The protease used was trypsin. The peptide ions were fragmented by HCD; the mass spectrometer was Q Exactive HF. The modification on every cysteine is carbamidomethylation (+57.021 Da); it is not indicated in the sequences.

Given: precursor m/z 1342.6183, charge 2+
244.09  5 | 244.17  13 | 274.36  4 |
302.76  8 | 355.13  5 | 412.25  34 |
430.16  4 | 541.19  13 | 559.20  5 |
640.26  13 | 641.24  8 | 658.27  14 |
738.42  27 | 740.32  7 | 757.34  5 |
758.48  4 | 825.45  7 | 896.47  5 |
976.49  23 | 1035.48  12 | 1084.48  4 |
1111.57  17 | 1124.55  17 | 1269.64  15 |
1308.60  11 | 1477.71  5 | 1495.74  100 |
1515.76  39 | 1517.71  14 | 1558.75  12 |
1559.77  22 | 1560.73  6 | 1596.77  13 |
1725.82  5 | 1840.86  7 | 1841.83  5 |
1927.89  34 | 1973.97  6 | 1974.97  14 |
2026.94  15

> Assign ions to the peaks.
244.09 b2, 244.17 y2, 355.13 b3-H2O, 412.25 y4, 430.16 b4, 541.19 b5-H2O, 559.20 b5, 640.26 b6-H2O, 641.24 b6-NH3, 658.27 b6, 738.42 y7, 740.32 b7-NH3, 757.34 b7, 825.45 y8, 896.47 y9, 1111.57 y12, 1269.64 y14, 1477.71 y16-H2O, 1495.74 y16, 1596.77 y17, 1725.82 y18, 1840.86 y19, 1927.89 y20, 2026.94 y21

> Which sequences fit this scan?
ENEGEVVSDETPEGTGGTASPTQPAPK
Confidence in the match: 0.99

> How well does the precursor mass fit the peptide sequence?
Theory gives m/z 1342.6121; the error is then +4.6 ppm.